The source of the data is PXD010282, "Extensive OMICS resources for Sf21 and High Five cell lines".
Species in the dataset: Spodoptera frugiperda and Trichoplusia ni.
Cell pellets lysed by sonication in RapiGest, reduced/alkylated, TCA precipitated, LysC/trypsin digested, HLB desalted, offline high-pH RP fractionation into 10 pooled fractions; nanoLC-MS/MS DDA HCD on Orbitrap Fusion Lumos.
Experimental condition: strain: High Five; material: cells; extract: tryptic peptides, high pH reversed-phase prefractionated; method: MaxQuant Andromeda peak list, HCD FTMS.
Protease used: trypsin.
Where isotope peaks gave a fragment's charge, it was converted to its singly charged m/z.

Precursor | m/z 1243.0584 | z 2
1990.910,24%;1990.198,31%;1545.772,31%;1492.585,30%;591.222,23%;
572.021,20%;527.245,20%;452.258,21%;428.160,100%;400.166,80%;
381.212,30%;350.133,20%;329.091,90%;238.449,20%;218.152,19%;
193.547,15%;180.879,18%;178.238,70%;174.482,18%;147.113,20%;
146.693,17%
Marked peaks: y1+ +K (147.113); y2+ +A (218.152); y3+ +Y (381.212); y4+ +A (452.258); y15+ (1545.772); b3+ +C(cam)N(-nh3)A (329.091); b4+ +V (428.160); b5+ +Y (591.222); a4+ (400.166); int. YGE (350.133)
What it could be:
1. C(cam)N(-nh3)AVYGEYGSHGNVATELQAYAK (prob. 40%)
Neutral mass: 2484.102 Da